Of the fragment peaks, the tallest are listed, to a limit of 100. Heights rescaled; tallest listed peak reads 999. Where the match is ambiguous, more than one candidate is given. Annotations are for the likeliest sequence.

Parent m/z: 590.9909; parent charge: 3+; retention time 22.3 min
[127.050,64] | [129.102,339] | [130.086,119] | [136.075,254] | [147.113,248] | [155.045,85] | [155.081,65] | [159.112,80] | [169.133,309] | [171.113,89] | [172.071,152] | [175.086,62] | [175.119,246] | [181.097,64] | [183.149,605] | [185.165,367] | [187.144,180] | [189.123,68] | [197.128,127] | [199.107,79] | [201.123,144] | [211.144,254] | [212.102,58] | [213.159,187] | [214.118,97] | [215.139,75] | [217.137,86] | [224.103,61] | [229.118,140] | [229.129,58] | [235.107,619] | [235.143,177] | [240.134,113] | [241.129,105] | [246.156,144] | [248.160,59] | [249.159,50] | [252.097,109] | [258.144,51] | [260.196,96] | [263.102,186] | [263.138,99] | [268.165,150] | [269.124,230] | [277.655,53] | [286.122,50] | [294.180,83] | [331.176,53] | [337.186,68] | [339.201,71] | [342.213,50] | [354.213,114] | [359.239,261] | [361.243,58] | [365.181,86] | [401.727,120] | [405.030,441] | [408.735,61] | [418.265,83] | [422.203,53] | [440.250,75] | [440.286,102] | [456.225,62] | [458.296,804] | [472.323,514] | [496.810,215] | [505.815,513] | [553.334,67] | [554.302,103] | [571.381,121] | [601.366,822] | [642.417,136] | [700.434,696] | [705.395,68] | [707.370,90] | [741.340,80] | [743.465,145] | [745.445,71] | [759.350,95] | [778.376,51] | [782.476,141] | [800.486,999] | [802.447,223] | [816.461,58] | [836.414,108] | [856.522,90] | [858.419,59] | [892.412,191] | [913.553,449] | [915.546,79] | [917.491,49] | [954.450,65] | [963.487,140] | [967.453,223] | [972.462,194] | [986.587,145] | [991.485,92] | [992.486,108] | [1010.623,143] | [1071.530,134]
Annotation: 175.119 y1+, 246.156 y2+, 359.239 y3+, 472.323 y4+, 601.366 y5+, 700.434 y6+, 856.522 y8+, 913.553 y9+, 759.350 b7+, 858.419 b8+, 972.462 b10+, 1071.530 b11+, 229.129 y2-NH3+, 342.213 y3-NH3+, 782.476 y7-NH3+, 741.340 b7-H2O+, 954.450 b10-H2O+, 214.118 int VGG
Candidate peptides:
1. IKEEGDSVGGVVEIIAR [99%]
Calculated mass: 1769.9523 Da
Share of listed intensity explained: 24%
Bonds covered: 10 of 16
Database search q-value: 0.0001
Protein match: Chorismate synthase (aroC, A3DDD8)
Protein positions: 219-235
Protein's organism: Acetivibrio thermocellus
Residues whose order the peaks leave open: I1-S7

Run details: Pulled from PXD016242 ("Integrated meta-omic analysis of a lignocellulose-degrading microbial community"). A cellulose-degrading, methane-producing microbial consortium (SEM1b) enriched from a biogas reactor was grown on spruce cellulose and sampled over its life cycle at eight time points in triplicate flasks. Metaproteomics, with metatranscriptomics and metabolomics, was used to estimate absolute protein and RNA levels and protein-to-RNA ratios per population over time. Recorded for this sample: organism: SEM1b microbial consortium (Ruminiclostridium thermocellum, Coprothermobacter proteolyticus, Methanothermobacter thermautotrophicus and others); material: cells from culture; medium: spruce cellulose medium; time: 18 h. Proteins were proteolysed with trypsin. Data were collected with HCD fragmentation on Q Exactive.